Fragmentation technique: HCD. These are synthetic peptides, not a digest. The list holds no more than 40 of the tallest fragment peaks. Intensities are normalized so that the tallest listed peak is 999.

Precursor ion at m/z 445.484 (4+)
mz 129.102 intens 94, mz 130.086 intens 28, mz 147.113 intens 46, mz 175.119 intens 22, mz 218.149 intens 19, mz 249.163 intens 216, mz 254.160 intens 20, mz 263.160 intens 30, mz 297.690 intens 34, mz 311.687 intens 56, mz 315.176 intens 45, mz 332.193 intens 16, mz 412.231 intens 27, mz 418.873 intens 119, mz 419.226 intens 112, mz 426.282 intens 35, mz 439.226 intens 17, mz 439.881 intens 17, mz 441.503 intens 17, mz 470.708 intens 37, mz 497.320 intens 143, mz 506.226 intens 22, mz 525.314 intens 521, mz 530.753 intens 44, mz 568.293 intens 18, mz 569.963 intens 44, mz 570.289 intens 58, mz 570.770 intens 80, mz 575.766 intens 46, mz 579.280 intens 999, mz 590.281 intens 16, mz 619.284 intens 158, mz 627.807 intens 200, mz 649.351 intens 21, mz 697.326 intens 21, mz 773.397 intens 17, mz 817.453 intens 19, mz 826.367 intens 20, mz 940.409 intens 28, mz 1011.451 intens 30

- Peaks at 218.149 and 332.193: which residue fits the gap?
  For a gap of 114.044, the match is asparagine (N), with residue mass 114.043.

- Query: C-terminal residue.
  The residue is lysine (K).

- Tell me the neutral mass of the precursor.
  1777.907 Da, from (m/z − 1.00728) × 4.

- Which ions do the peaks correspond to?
  147.113 y1+ +K
218.149 y2+ +A
332.193 y3+ +N
590.281 y5+ +EE
530.753 y9++
579.280 y10++ +P
627.807 y11++ +P
418.873 y11+++
569.963 y15+++
315.176 b3+ +ASR
412.231 b4+ +P
525.314 b5+ +L
263.160 b5++
311.687 b6++ +P
129.102 y1-H2O+
130.086 y1-NH3+
570.770 y10-NH3++
497.320 a5+
254.160 internal-RP
697.326 internal-PGRQEE

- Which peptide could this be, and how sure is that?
  ASRPLPPGRQEEENAK, probability 99%

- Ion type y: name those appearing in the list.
  y1, y2, y3, y5, y9, y10, y11 and y15.